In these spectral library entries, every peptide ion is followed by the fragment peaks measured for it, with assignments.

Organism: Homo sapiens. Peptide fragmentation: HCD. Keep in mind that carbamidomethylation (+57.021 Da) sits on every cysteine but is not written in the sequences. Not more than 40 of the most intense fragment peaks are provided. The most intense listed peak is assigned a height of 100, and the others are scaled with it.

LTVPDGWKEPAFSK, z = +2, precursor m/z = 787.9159
120.081		6.2 [imm(F)]
129.103		14.0 [y1-H2O]
130.087		4.6 [y1-NH3]
136.076		7.1
147.113		9.8 [y1]
173.129		3.9
175.119		8.5
187.144		10.6 [a2]
197.129		33.5 [b2-H2O]
213.087		5.4 [int. PD]
215.139		27.2 [b2]
234.145		17.3 [y2]
270.109		4.3 [int. PDG]
296.197		23.7 [b3-H2O]
381.214		7.1 [y3]
428.193		5.9
456.188		4.8 [int. PDGW]
525.275		9.8 [y9^2+]
531.292		4.1 [y5-H2O]
549.304		28.6 [y5]
582.789		5.0 [y10^2+]
584.283		4.8 [int. PDGWK]
622.310		9.6 [y11-H2O^2+]
628.342		18.2
631.315		100.0 [y11^2+]
660.336		5.1 [y6-H2O]
678.348		8.6 [y6]
680.850		18.3 [y12^2+]
695.315		7.1
713.326		10.1 [int. PDGWKE]
724.392		5.1
791.406		7.0
806.446		11.3 [y7]
881.417		3.8
1028.484		8.5
1049.544		12.1 [y9]
1115.516		4.1
1164.571		7.0 [y10]
1243.613		4.1 [y11-H2O]
1261.624		48.5 [y11]
How sure: firm, 99%

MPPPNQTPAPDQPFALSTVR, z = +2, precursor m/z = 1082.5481
104.053		20.2 [imm(M)]
175.119		6.9 [y1]
181.098		6.6
185.165		5.6
201.106		16.9 [a2]
229.101		11.6 [b2]
326.154		20.5 [b3]
341.219		9.7
437.215		5.5 [int. PPNQ]
462.270		6.0 [y4]
538.263		11.8 [int. PPNQT]
572.341		5.4
766.356		7.5 [b7]
825.963		4.8
826.466		5.5
890.510		9.2 [y8]
918.430		6.4
919.978		4.3 [y17^2+]
922.505		4.3
959.491		5.5 [y18-H2O^2+]
959.992		9.5 [y18-NH3^2+]
966.503		20.4
968.501		100.0 [y18^2+]
985.057		6.2
1017.028		45.3 [y19^2+]
1018.570		22.9 [y9]
1051.486		14.4
1065.664		4.8
1074.043		6.0 [p-NH3^2+]
1080.494		5.7
1195.523		5.6
1230.650		14.8 [y11]
1316.745		21.2
1355.623		20.4
1398.741		49.7 [y13]
1483.719		4.3
1499.789		10.1 [y14]
1549.843		4.6
1838.943		10.4 [y17]
1935.998		24.1 [y18]
How sure: firm, 99%

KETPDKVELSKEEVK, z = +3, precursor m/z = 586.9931
129.103		100.0 [y1-H2O]
130.087		15.3 [y1-NH3]
147.114		27.5 [y1]
240.137		25.7 [b2-H2O]
241.120		11.1 [b2-NH3]
246.183		37.3 [y2]
255.021		11.9
258.147		7.1 [b2]
274.016		14.9
284.012		29.0
313.027		14.6
341.185		17.6 [b3-H2O]
359.195		11.5 [b3]
454.986		14.6
496.996		14.0
504.267		13.4 [y4]
527.298		11.3
530.803		7.1 [y9^2+]
571.279		12.3 [b5]
575.646		23.3
580.990		20.0 [p-H2O^3+]
581.318		99.2 [p-NH3^3+]
594.850		14.8 [y10^2+]
632.371		13.2 [y5]
670.348		10.7
699.375		19.6 [b6]
700.892		40.8 [y12^2+]
701.391		41.6 [y6-H2O]
719.398		41.5 [y6]
742.413		15.1 [y13-H2O^2+]
748.888		11.9 [b13-NH3^2+]
751.416		70.8 [y13^2+]
757.397		24.8 [b13^2+]
798.430		14.4
806.935		45.3 [b14^2+]
815.933		41.4 [y14^2+]
816.437		58.5 [y14^2+ 13C]
832.486		26.5 [y7]
961.526		29.9 [y8]
1060.594		12.0 [y9]
How sure: firm, 99%

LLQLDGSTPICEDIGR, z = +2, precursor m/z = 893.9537
101.071		54.2 [imm(Q)]
120.081		21.6
129.102		20.0
130.065		9.0
143.117		8.7
147.113		9.8
175.119		40.6 [y1]
199.180		43.6 [a2]
201.123		9.7
214.156		10.5 [int. LQ-CO]
215.138		12.0
225.123		9.0
227.175		56.4 [b2]
232.140		22.5 [y2]
242.149		32.9 [int. LQ]
345.224		40.2 [y3]
355.233		84.6 [b3]
357.178		8.9 [int. QLD]
460.248		20.7 [y4]
475.237		20.7
674.308		29.4
719.299		9.0
736.317		9.5
749.320		11.7 [y6]
771.859		25.6 [y14-H2O^2+]
896.425		8.8
959.464		100.0 [y8]
960.450		27.4
979.392		9.7
1049.455		9.9
1060.494		30.7 [y9]
1093.432		10.2
1147.523		10.4 [y10]
1150.446		19.2
1151.439		21.7
1204.558		49.9 [y11]
1206.547		8.8
1319.591		58.3 [y12]
1320.577		27.7
1432.647		28.1 [y13]
How sure: firm, 99%